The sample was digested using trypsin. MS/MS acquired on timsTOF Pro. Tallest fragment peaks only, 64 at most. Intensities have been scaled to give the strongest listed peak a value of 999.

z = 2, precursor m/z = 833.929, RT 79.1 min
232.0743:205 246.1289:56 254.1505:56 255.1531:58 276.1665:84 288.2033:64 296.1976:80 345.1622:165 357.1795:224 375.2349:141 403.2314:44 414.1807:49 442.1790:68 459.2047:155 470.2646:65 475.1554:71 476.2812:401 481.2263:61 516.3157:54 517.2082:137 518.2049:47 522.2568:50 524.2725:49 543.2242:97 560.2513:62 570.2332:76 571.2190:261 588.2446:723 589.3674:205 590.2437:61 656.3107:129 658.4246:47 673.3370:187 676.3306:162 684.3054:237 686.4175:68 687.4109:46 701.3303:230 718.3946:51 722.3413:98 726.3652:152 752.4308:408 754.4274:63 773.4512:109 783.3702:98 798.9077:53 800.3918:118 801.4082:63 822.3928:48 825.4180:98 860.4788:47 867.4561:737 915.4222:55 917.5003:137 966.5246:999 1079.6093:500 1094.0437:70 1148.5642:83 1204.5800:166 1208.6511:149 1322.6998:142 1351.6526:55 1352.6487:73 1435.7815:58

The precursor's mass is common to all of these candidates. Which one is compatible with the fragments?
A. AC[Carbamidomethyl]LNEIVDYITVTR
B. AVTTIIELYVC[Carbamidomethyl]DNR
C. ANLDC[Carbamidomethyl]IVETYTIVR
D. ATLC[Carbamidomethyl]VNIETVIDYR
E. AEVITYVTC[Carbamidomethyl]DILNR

A fits best. Count of matched b and y ions: 19 for A, 0 for B, 2 for C, 0 for D and 0 for E.

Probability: 0.99
Identified fragments: {"b2": 232.0743, "y2": 276.1665, "b3": 345.1622, "internal LNE": 357.1795, "y3": 375.2349, "b4-17": 442.1790, "b4": 459.2047, "internal LNEI": 470.2646, "y4": 476.2812, "internal C[Carbamidomethyl]LNE": 517.2082, "a5": 560.2513, "b5-18": 570.2332, "b5-17": 571.2190, "b5": 588.2446, "y5": 589.3674, "a6": 673.3370, "b6-17": 684.3054, "b6": 701.3303, "y12^2+": 718.3946, "y6": 752.4308, "b7-17": 783.3702, "b7": 800.3918, "parent-17^2+": 825.4180, "y7": 867.4561, "b8": 915.4222, "y8": 966.5246, "y9": 1079.6093, "y10": 1208.6511, "y11": 1322.6998, "y12": 1435.7815}